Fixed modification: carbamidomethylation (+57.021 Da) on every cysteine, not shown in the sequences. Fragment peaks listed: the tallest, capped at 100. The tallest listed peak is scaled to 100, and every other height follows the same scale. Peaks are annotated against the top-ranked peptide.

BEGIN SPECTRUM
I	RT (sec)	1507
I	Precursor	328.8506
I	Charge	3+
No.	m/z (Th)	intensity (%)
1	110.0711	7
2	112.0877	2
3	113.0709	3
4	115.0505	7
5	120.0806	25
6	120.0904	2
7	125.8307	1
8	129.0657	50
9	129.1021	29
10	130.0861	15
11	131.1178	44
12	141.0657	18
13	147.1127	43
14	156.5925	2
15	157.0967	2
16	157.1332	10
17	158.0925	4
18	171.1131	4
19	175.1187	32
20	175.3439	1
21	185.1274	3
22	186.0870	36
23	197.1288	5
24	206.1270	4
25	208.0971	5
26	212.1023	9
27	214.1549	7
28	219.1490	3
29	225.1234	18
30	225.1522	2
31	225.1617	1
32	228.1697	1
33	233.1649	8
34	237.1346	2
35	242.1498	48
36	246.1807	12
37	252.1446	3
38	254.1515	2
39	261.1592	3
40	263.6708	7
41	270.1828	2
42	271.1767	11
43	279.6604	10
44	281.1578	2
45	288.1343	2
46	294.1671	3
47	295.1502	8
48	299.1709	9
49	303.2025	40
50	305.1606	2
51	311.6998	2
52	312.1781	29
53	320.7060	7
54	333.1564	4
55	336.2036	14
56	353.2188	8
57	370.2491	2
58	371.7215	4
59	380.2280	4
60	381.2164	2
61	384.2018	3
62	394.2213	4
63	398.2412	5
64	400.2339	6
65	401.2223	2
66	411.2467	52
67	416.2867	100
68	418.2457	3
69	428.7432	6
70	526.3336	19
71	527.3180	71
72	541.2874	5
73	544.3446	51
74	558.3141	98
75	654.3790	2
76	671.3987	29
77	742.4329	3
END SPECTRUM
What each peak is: 175.1187 (y1 +R), 312.1781 (y2 +H), 156.5925 (y2^2), 411.2467 (y3 +V), 206.1270 (y3^2), 558.3141 (y4 +F), 279.6604 (y4^2), 671.3987 (y5 +L), 336.2036 (y5^2), 742.4329 (y6 +A), 371.7215 (y6^2), 400.2339 (y7^2 +G), 428.7432 (y8^2 +G), 129.0657 (b2 +GA), 186.0870 (b3 +G), 294.1671 (y2-H2O), 295.1502 (y2-NH3), 394.2213 (y3-NH3), 541.2874 (y4-NH3), 158.0925 (a3), 242.1498 (int. GAL), 299.1709 (int. GGAL), 384.2018 (int. FVH), 110.0711 (H immonium), 112.0877 (R-NH3 immonium), 120.0806 (F immonium)
Likeliest peptide: GAGGALFVHR (0.99)
PTMs: none
Molecular formula: C44H69N15O11
Theoretical neutral mass: 983.5301 Da
Cleavages seen: 8 of 9
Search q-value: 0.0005
Observed mass: 983.530 Da
Cleavage: one end was not made by the enzyme
Order not shown by the fragments: G1-A2

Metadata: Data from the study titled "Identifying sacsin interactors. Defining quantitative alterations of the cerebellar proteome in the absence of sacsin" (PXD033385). The study's record names Homo sapiens and Mus musculus. Sample conditions: strain: C57BL/6; material: cerebellum; genotype: wild type; extract: whole tissue lysate (8 M urea); method: Orbitrap Exploris 480. Digested with trypsin. The fragmentation method was HCD.